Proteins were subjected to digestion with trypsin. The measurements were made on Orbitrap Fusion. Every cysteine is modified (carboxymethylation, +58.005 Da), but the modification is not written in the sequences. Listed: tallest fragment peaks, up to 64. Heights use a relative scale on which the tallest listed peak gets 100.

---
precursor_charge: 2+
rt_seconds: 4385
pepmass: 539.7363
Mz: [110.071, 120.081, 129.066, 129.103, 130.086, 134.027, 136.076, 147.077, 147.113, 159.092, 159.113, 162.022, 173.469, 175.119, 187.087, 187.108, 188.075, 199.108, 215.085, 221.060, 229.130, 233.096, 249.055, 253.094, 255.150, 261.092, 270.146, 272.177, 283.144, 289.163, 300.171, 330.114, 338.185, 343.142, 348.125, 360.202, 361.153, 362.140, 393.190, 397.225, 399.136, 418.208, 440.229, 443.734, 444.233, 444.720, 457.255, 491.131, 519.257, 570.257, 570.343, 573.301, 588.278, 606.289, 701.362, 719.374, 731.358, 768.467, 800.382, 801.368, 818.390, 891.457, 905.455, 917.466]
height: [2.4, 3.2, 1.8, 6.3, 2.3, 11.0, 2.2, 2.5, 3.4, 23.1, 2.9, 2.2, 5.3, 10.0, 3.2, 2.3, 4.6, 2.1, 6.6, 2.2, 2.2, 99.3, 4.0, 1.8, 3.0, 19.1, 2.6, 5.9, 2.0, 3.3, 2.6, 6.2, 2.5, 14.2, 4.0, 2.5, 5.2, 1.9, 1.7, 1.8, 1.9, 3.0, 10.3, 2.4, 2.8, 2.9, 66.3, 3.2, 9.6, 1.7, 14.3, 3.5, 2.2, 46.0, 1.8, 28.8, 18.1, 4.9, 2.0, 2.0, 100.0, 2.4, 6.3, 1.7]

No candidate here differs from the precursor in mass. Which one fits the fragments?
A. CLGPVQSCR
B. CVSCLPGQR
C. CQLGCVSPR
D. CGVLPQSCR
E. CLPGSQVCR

CVSCLPGQR, labeled B.

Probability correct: 0.99
Labelled peaks: [(818.39, "y7+"), (233.10, "a2+"), (457.26, "y4+"), (261.09, "b2+"), (731.36, "y6+"), (570.34, "y5+"), (134.03, "a1+"), (440.23, "y4-NH3+"), (175.12, "y1+"), (330.11, "b3-H2O+"), (249.06, "internal SC"), (348.13, "b3+"), (491.13, "b4-H2O+"), (159.11, "internal VS-CO"), (360.20, "y3+"), (187.11, "internal VS"), (221.06, "internal SC-CO"), (229.13, "y4++"), (800.38, "y7-H2O+"), (283.14, "internal PGQ"), (801.37, "y7-NH3+"), (362.14, "internal SCL"), (917.47, "y8+")]
Likely also present: SSWLSTEGGR (2+), giving y3+ 289.16, b3+ 361.15, y4+ 418.21, y5+ 519.26, y6+ 606.29, y7+ 719.37, y8+ 905.46